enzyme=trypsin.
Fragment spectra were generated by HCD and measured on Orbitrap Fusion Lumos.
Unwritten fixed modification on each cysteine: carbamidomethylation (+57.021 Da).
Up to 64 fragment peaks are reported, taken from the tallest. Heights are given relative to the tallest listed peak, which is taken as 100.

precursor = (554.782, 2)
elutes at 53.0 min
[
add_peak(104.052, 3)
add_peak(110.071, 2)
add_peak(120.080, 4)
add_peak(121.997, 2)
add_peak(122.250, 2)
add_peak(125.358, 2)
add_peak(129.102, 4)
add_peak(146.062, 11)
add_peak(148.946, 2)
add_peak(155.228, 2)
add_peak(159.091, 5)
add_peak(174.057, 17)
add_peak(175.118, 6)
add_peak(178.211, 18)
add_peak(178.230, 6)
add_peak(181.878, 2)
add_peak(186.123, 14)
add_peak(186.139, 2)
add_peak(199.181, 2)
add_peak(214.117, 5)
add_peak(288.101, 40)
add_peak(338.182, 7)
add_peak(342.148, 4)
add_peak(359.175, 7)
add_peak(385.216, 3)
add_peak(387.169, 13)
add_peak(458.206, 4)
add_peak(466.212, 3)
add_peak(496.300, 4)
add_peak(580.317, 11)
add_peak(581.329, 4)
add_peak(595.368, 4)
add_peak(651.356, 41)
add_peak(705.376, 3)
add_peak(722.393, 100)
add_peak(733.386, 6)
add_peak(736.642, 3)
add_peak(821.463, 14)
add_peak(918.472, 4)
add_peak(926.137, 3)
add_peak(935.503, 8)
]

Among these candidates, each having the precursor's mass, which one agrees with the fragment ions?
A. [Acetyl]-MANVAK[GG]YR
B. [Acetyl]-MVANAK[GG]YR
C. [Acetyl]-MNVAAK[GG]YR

C
Counting the matched b and y ions gives 7 for A, 7 for B and 11 for C.

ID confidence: 0.99
Labelled peaks: 175.12 is y1 | 338.18 is y2 | 580.32 is y3 | 651.36 is y4 | 722.39 is y5 | 821.46 is y6 | 935.50 is y7 | 174.06 is b1 | 288.10 is b2 | 387.17 is b3 | 458.21 is b4 | 918.47 is y7-NH3 | 146.06 is a1 | 359.18 is a3 | 186.12 is internal NV-CO | 214.12 is internal NV | 385.22 is internal AAK[GG] | 104.05 is immonium M